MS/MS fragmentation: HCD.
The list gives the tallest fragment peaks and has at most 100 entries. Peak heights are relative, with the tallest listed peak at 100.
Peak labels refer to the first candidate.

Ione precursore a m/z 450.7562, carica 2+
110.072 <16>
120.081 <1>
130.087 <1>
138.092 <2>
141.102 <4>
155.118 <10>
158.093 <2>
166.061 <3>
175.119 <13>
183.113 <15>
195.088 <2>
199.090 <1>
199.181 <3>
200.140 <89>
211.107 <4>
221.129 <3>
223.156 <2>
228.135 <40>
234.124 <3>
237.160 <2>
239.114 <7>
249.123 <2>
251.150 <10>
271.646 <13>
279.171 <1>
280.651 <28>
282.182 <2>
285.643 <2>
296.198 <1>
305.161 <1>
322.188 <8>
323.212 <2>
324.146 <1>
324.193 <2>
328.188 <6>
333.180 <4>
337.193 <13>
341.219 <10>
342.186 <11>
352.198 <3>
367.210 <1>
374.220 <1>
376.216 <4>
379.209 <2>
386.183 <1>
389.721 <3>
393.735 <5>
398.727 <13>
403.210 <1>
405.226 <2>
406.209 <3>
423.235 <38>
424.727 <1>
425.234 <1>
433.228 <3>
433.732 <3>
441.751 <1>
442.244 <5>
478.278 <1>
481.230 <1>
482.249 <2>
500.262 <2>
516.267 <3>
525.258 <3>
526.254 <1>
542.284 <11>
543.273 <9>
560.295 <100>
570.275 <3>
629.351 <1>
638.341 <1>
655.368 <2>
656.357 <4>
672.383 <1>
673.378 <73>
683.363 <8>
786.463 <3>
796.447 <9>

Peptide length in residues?
A total of 7 residues.

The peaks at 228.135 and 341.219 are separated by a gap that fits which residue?
A gap of 113.084 fits leucine or isoleucine (L/I), residue mass 113.084.

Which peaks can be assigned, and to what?
  175.12 y1 +R
  322.19 y2 +F
  423.24 y3 +T
  560.30 y4 +H
  280.65 y4^2
  673.38 y5 +I
  337.19 y5^2
  786.46 y6 +L
  393.74 y6^2
  228.14 b2 +NL
  341.22 b3 +I
  478.28 b4 +H
  158.09 y1-NH3
  305.16 y2-NH3
  405.23 y3-H2O
  406.21 y3-NH3
  542.28 y4-H2O
  543.27 y4-NH3
  271.65 y4-H2O^2
  655.37 y5-H2O
  656.36 y5-NH3
  328.19 y5-H2O^2
  211.11 b2-NH3
  323.21 b3-H2O
  324.19 b3-NH3
  200.14 a2
  441.75 parent-H2O^2
  442.24 parent-NH3^2
  221.13 internal-TF-CO
  223.16 internal-IH-CO
  239.11 internal-HT
  249.12 internal-TF
  251.15 internal-IH
  352.20 internal-IHT
  386.18 internal-HTF
  110.07 immonium H
  120.08 immonium F

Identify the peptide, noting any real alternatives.
NLIHTFR [99%]